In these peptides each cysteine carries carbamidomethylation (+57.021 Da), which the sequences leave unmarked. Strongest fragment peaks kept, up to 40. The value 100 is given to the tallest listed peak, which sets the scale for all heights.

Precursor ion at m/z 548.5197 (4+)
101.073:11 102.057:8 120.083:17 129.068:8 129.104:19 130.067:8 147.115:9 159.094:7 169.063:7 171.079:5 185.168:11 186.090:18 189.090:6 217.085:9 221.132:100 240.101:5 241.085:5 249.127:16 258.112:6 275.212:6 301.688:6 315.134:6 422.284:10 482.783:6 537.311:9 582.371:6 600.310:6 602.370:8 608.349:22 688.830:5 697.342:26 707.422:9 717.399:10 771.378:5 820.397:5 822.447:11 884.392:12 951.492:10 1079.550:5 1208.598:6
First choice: TDENKNWSQEEIDGIKER, probability 0.60
Neutral mass: 2190.050 Da
Ions assigned: Q immonium 101.073, E immonium 102.057, W immonium 159.094, a2 189.090, b2 217.085, y5 2+ 301.688, y10-NH3 2+ 600.310, y5 602.370, y17 3+ 697.342, y6 717.399
Likely also present: TFGQEQEDVADFKK, 3+, precursor 547.94. Ions: y1 147.115, b2 249.127, y2 275.212, y3 422.284, y4 537.311, y5 608.349, y6 707.422, y7 822.447, y8 951.492, y9 1079.550, y10 1208.598

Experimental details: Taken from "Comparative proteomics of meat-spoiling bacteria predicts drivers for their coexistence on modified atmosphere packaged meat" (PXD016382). Five meat-spoiling bacteria (Brochothrix thermosphacta and four lactic acid bacteria of the genera Carnobacterium and Leuconostoc) were grown in a meat simulation medium under constant aeration with air, 100% N2, 30% CO2/70% O2 or 30% CO2/70% N2. The study asks how oxygen and carbon dioxide reshape each species' proteome, using label-free quantitative proteomics of exponential-phase cells from triplicate cultures. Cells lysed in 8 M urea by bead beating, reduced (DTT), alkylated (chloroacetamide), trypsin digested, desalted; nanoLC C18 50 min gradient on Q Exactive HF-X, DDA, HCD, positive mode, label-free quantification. Conditions of this sample: material: bacterial cells; medium: meat simulation medium; time: exponential growth phase. Protein digestion was performed with trypsin. Instrument and fragmentation method: Q Exactive HF-X, HCD.